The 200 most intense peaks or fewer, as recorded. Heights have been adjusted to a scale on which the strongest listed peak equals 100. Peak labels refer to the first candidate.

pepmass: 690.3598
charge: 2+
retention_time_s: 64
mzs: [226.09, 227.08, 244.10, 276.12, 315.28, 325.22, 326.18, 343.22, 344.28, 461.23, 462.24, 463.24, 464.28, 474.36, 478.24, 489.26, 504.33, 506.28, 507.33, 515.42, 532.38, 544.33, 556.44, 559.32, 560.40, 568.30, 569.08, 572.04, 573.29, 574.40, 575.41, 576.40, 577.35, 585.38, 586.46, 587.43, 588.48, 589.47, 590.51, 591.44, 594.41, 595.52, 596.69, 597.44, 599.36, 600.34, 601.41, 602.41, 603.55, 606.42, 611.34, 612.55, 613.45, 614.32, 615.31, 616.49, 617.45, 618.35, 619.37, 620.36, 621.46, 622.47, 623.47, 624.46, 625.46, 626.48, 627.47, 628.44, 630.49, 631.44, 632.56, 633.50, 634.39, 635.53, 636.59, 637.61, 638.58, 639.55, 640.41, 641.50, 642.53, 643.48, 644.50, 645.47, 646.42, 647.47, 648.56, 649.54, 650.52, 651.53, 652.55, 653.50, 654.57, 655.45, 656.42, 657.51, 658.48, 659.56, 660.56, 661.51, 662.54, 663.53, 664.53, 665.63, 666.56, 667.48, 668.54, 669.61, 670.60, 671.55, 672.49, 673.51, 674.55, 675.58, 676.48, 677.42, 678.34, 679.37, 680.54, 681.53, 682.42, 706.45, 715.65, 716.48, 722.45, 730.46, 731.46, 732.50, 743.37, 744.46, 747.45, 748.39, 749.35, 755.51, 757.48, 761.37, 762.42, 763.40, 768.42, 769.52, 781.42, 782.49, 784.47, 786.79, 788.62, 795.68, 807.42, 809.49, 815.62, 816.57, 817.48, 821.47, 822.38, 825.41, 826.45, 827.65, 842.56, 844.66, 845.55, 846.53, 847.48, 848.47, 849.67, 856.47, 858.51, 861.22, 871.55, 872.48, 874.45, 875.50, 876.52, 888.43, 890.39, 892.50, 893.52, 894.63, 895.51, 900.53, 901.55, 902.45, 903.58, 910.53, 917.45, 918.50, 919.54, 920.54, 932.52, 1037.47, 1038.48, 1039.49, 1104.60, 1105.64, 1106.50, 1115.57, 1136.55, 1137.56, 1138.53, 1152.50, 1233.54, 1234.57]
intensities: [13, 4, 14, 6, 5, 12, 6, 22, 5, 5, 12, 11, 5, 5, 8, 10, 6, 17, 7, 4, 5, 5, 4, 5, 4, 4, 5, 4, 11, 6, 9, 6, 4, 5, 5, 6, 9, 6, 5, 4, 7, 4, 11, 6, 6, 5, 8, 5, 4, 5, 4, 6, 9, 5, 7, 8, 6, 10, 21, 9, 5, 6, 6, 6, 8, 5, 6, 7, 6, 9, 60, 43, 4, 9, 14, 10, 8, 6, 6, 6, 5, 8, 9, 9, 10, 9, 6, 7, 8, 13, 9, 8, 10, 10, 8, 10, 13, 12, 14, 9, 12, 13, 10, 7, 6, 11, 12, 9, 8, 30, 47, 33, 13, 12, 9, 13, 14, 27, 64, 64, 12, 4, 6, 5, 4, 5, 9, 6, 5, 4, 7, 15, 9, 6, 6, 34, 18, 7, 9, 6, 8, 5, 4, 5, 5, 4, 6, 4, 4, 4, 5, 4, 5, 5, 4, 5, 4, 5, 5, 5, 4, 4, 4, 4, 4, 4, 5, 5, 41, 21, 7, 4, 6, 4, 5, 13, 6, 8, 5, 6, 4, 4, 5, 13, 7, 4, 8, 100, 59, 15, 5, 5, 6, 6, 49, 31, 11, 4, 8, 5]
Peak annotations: [(276.12, "y2 +EK"), (462.24, "y3 +W"), (575.41, "y4 +L"), (761.37, "y6 +EG"), (874.45, "y7 +L"), (1037.47, "y8 +Y"), (1136.55, "y9 +V"), (244.10, "b2 +DK"), (343.22, "b3 +V"), (506.28, "b4 +Y"), (619.37, "b5 +L"), (748.39, "b6 +E"), (918.50, "b8 +GL"), (1104.60, "b9 +W"), (1233.54, "b10 +E"), (615.31, "y5-17"), (743.37, "y6-18"), (856.47, "y7-18"), (226.09, "b2-18"), (325.22, "b3-18"), (489.26, "b4-17"), (900.53, "b8-18"), (315.28, "a3"), (478.24, "a4"), (632.56, "y5 or y10^2+"), (681.53, "parent-18^2+"), (507.33, "b4 13C"), (620.36, "b5 13C"), (749.35, "b6 13C"), (762.42, "y6 13C"), (875.50, "y7 13C"), (919.54, "b8 13C"), (1038.48, "y8 13C"), (1137.56, "y9 13C"), (1234.57, "b10 13C")]
Hits:
#1 DKVYLEGLWEK [almost certain]
Modified residues: none | Calculated monoisotopic mass: 1378.7133 Da | Precursor mass error: -6.0 ppm | Explained intensity: 36% | Cleavages seen: 9 of 10 | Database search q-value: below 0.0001 | Order not fixed by the main ion series: D1-K2

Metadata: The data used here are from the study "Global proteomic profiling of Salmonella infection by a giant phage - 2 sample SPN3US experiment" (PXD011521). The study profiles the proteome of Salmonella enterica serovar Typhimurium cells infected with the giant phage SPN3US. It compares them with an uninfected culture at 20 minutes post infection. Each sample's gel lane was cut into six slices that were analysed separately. Protease for the digest: trypsin. These spectra were measured on LTQ Orbitrap Velos. The fragment scans are low resolution (about ±0.5 m/z).